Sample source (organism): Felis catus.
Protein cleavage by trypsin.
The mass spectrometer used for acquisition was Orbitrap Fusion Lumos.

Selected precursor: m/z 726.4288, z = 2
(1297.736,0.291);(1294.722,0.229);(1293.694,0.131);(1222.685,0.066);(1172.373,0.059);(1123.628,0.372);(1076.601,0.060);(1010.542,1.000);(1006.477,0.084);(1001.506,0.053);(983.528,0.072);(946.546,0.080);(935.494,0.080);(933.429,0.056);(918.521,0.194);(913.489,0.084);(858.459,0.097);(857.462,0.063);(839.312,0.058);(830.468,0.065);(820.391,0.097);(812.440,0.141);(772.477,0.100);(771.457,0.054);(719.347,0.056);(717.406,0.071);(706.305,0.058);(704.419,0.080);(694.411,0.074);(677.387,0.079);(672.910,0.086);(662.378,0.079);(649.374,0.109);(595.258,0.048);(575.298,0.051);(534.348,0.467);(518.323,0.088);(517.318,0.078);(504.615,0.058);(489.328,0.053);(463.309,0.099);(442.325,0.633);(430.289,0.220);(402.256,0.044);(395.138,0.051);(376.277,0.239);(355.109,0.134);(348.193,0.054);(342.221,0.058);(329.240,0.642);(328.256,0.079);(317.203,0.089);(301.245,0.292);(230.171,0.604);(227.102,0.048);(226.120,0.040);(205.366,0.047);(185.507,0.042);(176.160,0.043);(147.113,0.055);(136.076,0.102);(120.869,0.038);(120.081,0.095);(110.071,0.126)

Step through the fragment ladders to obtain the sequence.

At charge 2+, a precursor m/z of 726.4288 gives a neutral mass of 1450.843 Da.

Reading from the C-terminal end, the y series starts at water plus a proton (19.018):
y1 376.277: +357.259 = K(+229.16)
y2 463.309: +87.032 = S
y3 534.348: +71.039 = A
y4 649.374: +115.026 = D
y5 812.440: +163.066 = Y
y6 913.489: +101.049 = T
y7 1010.542: +97.053 = P
y8 1123.628: +113.086 = L/I
Delta (MH+ - last y): 328.22 = V with the terminal +229.16

b ladder, starting at 1.007 for a proton, read from the N-terminus:
b1 329.240: +328.233 = V with the terminal +229.16
b2 442.325: +113.085 = L/I
b(n) 918.521: +476.196 = a stretch of undetermined residues
Between the last b ion and the whole peptide (MH+ - H2O): 515.32 = a stretch of undetermined residues

The sequence assigned to this spectrum is (+229.16)-VLPTYDASK(+229.16), and its computed mass is 1450.844 Da. Telling L from I takes more than these masses.

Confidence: 0.99
What each peak is: [(136.076, "immonium Y"), (230.171, "cleaved tag"), (301.245, "a1"), (329.240, "b1"), (376.277, "y1"), (442.325, "b2"), (463.309, "y2"), (517.318, "y3-NH3"), (534.348, "y3"), (649.374, "y4"), (812.440, "y5"), (913.489, "y6"), (918.521, "b6"), (1010.542, "y7"), (1123.628, "y8")]